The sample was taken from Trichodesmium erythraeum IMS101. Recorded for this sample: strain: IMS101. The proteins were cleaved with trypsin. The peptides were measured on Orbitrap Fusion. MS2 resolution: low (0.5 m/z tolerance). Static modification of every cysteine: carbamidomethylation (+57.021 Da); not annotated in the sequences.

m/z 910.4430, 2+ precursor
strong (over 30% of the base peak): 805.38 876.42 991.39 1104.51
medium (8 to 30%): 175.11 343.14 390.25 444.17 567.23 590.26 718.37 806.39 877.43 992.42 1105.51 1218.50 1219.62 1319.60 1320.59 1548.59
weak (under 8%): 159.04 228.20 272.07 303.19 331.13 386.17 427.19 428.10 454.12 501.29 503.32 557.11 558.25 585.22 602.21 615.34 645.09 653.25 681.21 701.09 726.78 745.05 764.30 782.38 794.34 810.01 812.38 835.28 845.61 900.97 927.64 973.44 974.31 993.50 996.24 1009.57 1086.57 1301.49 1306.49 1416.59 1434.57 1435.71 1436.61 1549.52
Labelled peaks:
159.04  b(2)
175.11  y(1)
272.07  b(3)
303.19  y(2)
386.17  b(4)
390.25  y(3)
501.29  b(5)
503.32  y(4)
585.22  b(6)-NH3
590.26  y(5)
602.21  b(6)
718.37  y(6)
805.38  y(7)
806.39  y(7) 13C
812.38  b(8)-NH3
876.42  y(8)
877.43  y(8) 13C
973.44  y(9)-H2O
974.31  y(9)-NH3
991.39  y(9)
992.42  y(9) 13C
1086.57  y(10)-H2O
1104.51  y(10)
1105.51  y(10) 13C
1218.50  y(11)
1219.62  y(11) 13C
1319.60  y(12)
1320.59  y(12) 13C
1416.59  y(13)-H2O
1434.57  y(13)
1435.71  y(13) 13C
1548.59  y(14)
1549.52  y(14) 13C
Candidate sequences:
#1 SALNDTNIDASQSLSQR (99%)
PTMs: none | Theoretical neutral mass: 1818.8708 Da | Mass error: +0.4 ppm | Matched intensity: 74% | Stretches of unproven order: S1-A2